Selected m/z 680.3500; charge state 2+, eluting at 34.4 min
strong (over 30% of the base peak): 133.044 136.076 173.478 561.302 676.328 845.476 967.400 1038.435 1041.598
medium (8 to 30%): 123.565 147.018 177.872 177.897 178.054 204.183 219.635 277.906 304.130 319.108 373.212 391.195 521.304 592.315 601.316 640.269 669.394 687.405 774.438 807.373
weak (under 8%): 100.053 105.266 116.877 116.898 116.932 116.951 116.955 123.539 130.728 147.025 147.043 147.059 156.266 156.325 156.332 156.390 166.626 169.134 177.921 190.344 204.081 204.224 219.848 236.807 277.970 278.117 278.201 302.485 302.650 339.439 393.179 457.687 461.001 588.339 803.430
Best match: SAC[Carbamidomethyl]PVASVSKPEK
Estimated confidence: 99%
Chemical formula: C57H98N16O20S
Share of listed intensity explained: 31%
Species: Nitratidesulfovibrio vulgaris
Precursor neutral mass: 1358.685 Da
Residues whose order the peaks leave open: S1-A2, P4-V5, S9-K10, P11-K13
Assignments: 133.044 C(cam) immonium, 319.108 b3+, 373.212 y3+, 521.304 y10++, 588.339 y5+, 592.315 y11-H2O++, 601.316 y11++, 669.394 y6-H2O+, 687.405 y6+, 774.438 y7+, 845.476 y8+, 1041.598 y10+
Further peaks fit a co-eluting peptide: GTYAC[Carbamidomethyl]MDAVSER, 2+, precursor 680.29. Ions: 391.195 y3+, 393.179 b4+, 561.302 y5+, 676.328 y6+, 807.373 y7+, 967.400 y8+, 1038.435 y9+

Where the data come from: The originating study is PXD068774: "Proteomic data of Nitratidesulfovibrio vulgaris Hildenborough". The origin of the sample is Nitratidesulfovibrio vulgaris str. Hildenborough. Conditions of this sample: strain: Hildenborough DSM 644; material: whole cell pellet; treatment: no sulfamethoxazole; dose: 0 µM; medium: hydrogen, acetate, sulfate; time: day 31, late stationary phase; extract: tryptic digest of crude extract. Digestion of the proteins employed trypsin. The instrument was Orbitrap Fusion, and the fragmentation method was HCD.